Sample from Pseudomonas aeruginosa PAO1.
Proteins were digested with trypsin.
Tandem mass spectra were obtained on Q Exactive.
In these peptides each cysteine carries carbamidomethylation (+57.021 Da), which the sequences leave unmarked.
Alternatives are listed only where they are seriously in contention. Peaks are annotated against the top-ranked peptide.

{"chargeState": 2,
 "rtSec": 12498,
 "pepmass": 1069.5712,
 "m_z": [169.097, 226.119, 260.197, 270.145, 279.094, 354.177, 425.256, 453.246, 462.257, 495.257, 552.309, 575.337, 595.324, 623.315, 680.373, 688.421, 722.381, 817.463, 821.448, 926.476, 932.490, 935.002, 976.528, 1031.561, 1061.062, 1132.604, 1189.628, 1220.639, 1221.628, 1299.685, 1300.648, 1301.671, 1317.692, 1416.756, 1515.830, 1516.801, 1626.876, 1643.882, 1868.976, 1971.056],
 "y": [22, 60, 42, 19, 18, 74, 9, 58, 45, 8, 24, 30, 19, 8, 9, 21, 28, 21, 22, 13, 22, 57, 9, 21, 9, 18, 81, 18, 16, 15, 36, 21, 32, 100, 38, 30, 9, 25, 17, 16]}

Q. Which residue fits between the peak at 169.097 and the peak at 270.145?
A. Spacing 101.048 -> threonine (T), residue mass 101.048.

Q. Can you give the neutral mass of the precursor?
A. It comes to 2137.128 Da, via (m/z − 1.00728) × 2.

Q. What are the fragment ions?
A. b2 = 169.097, internal-PQ = 226.119, y2 = 260.197, b3 = 270.145, internal-PQQ = 354.177, internal-PQQV = 453.246, y4 = 462.257, b5 = 495.257, internal-PQQVV = 552.309, y5 = 575.337, y11(2+) = 595.324, b6 = 623.315, internal-PQQVVQ = 680.373, y6 = 688.421, b7 = 722.381, y7 = 817.463, b8 = 821.448, y17-NH3(2+) = 926.476, y8 = 932.490, y17(2+) = 935.002, y18-H2O(2+) = 976.528, y9 = 1031.561, p-NH3(2+) = 1061.062, y10 = 1132.604, y11 = 1189.628, y12-H2O = 1299.685, y12-NH3 = 1300.648, y12 = 1317.692, y13 = 1416.756, y14 = 1515.830, y15-NH3 = 1626.876, y15 = 1643.882, y17 = 1868.976

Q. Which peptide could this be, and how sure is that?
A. APTPQQVVQGTVDELLSDIK
Confidence: 99%
Could also be: n/a

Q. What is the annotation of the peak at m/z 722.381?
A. m/z 722.381: b7, the first 7 residues (APTPQQV), charge 1+.